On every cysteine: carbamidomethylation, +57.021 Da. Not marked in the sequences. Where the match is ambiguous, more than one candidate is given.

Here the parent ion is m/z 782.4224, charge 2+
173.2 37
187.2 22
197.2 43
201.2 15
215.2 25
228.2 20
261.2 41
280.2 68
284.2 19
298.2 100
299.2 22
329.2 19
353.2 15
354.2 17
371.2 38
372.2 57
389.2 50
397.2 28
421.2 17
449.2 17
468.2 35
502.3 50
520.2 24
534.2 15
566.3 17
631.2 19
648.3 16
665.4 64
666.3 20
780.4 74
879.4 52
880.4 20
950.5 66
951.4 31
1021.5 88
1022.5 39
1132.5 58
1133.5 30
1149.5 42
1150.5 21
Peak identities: y2 +NK (261.2) | y3 +Q (389.2) | y4 +I (502.3) | y5 +Y (665.4) | y6 +D (780.4) | y7 +V (879.4) | y8 +A (950.5) | y9 +A (1021.5) | y10 +Q (1149.5) | b2 +IT (215.2) | y3-H2O (371.2) | y3-NH3 (372.2) | y5-NH3 (648.3) | y10-H2O++ (566.3) | b3-H2O (298.2) | b4-H2O (397.2) | a2 (187.2) | y5 iso1 (666.3) | y7 iso1 (880.4) | y8 iso1 (951.4) | y9 iso1 (1022.5) | y10 iso1 (1150.5)
Potential peptides:
1) ITTVQAAVDYIQNK, near certain
Modified residues: none; Chemical formula: C69H114N18O23; Calculated monoisotopic mass: 1562.8304 Da; Error: -0.1 ppm; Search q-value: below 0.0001

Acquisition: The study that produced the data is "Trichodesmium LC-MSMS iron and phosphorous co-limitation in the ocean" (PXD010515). The sample material stems from Trichodesmium erythraeum IMS101. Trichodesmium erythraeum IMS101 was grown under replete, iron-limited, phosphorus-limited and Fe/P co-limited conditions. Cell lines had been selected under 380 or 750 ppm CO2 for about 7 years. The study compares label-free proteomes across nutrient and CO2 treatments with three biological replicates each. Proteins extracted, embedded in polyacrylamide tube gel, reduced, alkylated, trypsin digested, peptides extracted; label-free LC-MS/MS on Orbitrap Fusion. Sample conditions: strain: IMS101. The protein sample was treated with trypsin for digestion. The instrument used was Orbitrap Fusion. The fragment scans are low resolution (about ±0.5 m/z).